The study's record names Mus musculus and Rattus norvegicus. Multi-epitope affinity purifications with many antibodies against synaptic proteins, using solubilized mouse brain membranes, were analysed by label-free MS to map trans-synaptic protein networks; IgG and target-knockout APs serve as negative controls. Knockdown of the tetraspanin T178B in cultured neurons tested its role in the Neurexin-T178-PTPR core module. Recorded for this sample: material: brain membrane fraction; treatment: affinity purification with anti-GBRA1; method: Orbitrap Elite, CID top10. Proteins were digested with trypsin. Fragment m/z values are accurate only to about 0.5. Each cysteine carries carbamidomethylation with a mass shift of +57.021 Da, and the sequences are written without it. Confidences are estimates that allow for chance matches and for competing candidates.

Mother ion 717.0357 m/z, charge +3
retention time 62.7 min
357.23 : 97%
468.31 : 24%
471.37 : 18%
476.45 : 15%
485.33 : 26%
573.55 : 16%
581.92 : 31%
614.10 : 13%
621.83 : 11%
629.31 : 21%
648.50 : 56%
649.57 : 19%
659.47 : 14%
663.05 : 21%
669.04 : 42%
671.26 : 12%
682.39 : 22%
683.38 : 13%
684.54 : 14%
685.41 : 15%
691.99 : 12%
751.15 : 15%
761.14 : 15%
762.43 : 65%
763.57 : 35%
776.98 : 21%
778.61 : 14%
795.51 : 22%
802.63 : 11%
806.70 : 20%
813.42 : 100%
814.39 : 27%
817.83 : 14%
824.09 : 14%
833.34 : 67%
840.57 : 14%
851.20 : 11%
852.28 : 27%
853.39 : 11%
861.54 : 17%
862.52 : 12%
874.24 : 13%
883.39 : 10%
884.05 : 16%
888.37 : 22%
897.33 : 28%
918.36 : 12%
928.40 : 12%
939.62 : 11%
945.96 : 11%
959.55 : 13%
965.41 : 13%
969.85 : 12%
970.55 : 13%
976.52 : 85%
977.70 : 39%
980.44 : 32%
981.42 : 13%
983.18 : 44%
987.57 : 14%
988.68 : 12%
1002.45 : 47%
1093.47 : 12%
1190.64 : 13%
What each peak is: {"357.23": "y3", "485.33": "y4", "648.50": "y5", "762.43": "y6", "861.54": "y7", "976.52": "y8", "581.92": "y9^2", "669.04": "y11^2", "761.14": "y13^2", "983.18": "y18^2", "471.37": "b5", "629.31": "b7", "813.42": "b9", "987.57": "b11", "833.34": "b16^2", "1002.45": "b19^2", "468.31": "y4-17", "682.39": "b8-18", "685.41": "b14-18^2", "824.09": "b16-18^2", "649.57": "y5+i", "763.57": "y6+i", "814.39": "b9+i", "977.70": "y8+i"}
Peptide candidates: {"AIAQSGTAISSWS(fo)VNYQPLK": "90%"}
PTMs: formylation on S13
Elemental formula: C96H149N25O31
Bond coverage: 12 of 19
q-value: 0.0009
Precursor neutral mass: 2148.085 Da